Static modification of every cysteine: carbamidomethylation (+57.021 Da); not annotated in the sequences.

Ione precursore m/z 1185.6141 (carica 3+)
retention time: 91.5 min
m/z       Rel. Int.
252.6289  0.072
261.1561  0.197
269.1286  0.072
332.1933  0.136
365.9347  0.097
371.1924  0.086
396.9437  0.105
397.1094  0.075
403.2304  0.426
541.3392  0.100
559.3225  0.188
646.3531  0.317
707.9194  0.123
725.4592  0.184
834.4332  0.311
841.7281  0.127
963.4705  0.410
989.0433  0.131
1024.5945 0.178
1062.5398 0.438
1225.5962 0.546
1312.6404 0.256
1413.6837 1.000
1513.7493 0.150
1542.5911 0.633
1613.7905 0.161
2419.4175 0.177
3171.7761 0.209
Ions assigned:
- y3 +GGK, 261.1561
- y4 +A, 332.1933
- y5 +A, 403.2304
- y7 +GV, 559.3225
- y8 +S, 646.3531
- y10 +ST, 834.4332
- y11 +E, 963.4705
- y12 +V, 1062.5398
- y13 +Y, 1225.5962
- y14 +S, 1312.6404
- y15 +T, 1413.6837
- y17 +TV, 1613.7905
- b5, 541.3392
- b7 +LA, 725.4592
- b10 +DAI, 1024.5945
- internal LADA, 371.1924
Proposed sequence: VKEALLADAIGTAIGAAMGTSTVTSYVESTSGVAAGGK [probable]
Modifications: none; Chemical formula: C152H256N40O55S; Error: +0.5 ppm; Explained intensity: 71%; Precursor neutral mass: 3553.820 Da; Order not shown by the fragments: V1-L5, L6-A7, D8-I10, G11-S21, T22-V23, S29-T30, G32-V33, G36-K38

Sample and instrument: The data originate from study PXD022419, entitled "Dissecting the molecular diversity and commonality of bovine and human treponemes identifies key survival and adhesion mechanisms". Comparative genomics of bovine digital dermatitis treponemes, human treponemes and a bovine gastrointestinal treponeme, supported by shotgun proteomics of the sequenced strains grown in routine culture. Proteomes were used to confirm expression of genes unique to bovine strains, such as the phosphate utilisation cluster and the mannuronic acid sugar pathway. Conditions of this sample: organism: Treponema phagedenis; material: cell pellet. Digestion: trypsin. Data were collected on Q Exactive.